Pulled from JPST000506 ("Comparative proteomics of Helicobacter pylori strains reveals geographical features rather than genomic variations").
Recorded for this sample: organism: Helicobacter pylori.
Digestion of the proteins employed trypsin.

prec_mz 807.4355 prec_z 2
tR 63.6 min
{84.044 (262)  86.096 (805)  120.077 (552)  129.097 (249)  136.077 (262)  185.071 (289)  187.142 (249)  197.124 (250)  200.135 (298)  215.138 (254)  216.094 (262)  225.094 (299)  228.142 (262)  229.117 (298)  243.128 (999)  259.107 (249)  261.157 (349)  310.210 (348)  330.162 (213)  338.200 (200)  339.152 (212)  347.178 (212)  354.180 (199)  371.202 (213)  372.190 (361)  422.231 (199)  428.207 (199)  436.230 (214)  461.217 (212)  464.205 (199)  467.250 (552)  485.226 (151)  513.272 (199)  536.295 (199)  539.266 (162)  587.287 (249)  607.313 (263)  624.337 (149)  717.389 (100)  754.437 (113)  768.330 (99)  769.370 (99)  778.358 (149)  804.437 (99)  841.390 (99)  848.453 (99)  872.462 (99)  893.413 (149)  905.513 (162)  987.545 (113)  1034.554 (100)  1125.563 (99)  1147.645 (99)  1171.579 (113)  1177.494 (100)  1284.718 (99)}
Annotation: {"261.16": "y2", "536.30": "y4", "607.31": "y5", "848.45": "y7", "905.51": "y8", "1034.55": "y9", "1147.65": "y10", "338.20": "b3", "467.25": "b4", "371.20": "y3-H2O", "372.19": "y3-NH3", "84.04": "a1", "197.12": "a2", "310.21": "a3", "347.18": "int(QAF)", "461.22": "int(AFQN)", "86.10": "immonium L/I"}
Assignment: (pyro)-QLIELEGLQAFQNK
Match confidence: 0.65
Also possible: (pyro)-QLLELEGLQAFQNK [0.35]
The sequence fits with Ile and with Leu.